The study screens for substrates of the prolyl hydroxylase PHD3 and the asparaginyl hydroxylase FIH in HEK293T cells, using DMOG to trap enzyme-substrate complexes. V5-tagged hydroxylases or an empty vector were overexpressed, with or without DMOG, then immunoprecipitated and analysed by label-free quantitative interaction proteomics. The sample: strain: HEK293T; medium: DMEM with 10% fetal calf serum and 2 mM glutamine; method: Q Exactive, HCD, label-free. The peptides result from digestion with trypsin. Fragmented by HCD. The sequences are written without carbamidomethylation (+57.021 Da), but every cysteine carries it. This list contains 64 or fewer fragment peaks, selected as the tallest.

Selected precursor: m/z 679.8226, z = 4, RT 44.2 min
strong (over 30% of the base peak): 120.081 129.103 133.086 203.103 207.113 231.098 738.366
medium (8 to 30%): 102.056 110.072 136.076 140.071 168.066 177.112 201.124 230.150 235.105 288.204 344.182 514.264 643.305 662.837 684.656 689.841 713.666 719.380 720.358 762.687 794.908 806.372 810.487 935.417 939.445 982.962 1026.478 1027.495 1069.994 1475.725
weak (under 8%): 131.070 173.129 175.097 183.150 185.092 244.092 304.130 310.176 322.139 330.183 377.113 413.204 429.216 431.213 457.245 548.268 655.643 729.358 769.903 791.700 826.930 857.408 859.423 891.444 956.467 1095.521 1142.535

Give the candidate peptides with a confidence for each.
TELSFSSSCEIPHVDGLHSSEELR (confidence 99%)

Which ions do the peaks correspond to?
| m/z | ion |
|---|---|
| 102.056 | imm E |
| 110.072 | imm H |
| 120.081 | imm F |
| 173.129 | int LS-CO |
| 201.124 | int LS |
| 203.103 | a2 |
| 231.098 | b2 |
| 288.204 | y2 |
| 304.130 | int SFS-H2O |
| 322.139 | int SFS |
| 344.182 | b3 |
| 377.113 | int SCE |
| 413.204 | b4-H2O |
| 431.213 | b4 |
| 514.264 | y9++ |
| 655.643 | y17+++ |
| 684.656 | y18+++ |
| 689.841 | y12++ |
| 713.666 | y19+++ |
| 720.358 | y6 |
| 729.358 | y13-H2O++ |
| 738.366 | y13++ |
| 762.687 | y20+++ |
| 791.700 | y21+++ |
| 794.908 | y14++ |
| 857.408 | y7 |
| 859.423 | y15++ |
| 939.445 | y16++ |
| 982.962 | y17++ |
| 1026.478 | y18++ |
| 1069.994 | y19++ |
| 1142.535 | y10 |
| 1475.725 | y13 |

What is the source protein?
Histone-lysine N-methyltransferase SETD2 (SETD2, Q9BYW2), residues 1233 to 1256.

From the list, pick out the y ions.
y2, y6, y7, y9, y10, y12, y13, y14, y15, y16, y17, y18, y19, y20 and y21.

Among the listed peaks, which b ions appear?
b2, b3 and b4.